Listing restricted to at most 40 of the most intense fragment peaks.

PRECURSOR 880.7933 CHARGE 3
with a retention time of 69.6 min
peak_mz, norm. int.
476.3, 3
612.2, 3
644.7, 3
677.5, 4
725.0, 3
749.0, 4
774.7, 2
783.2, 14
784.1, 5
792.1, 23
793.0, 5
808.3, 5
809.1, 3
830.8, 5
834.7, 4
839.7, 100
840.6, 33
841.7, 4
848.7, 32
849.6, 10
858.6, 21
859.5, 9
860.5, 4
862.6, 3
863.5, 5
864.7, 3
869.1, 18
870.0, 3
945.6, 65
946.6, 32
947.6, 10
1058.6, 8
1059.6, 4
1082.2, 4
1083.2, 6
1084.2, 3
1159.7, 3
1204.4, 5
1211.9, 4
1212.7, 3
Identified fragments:
- y4, 476.3
- y8, 858.6
- y9, 945.6
- y10, 1058.6
- y11, 1159.7
- y12(2+), 644.7
- y14(2+), 774.7
- b13(2+), 677.5
- b15(2+), 792.1
- b16(2+), 848.7
- b15-18(2+), 783.2
- b16-18(2+), 839.7
- y8 iso1, 859.5
- y9 iso1, 946.6
- y10 iso1, 1059.6
Candidates, best first: {"TVTSASDQTTTFIQTISPTAIEISK": "90%"}
Formula: C114H190N28O43; Mass error: +1.5 ppm; Backbone bonds with an ion: 7 of 24; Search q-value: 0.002; Precursor neutral mass: 2639.358 Da; Cleavage: one end was not made by the enzyme

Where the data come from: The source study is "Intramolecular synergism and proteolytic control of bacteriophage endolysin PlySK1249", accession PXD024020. The study's record names Streptococcus agalactiae FSL S3-026 and Streptococcus dysgalactiae subsp. equisimilis SK1249. The peptides come from proteins digested with trypsin. Fragment masses are of low resolution, good to about 0.5 m/z.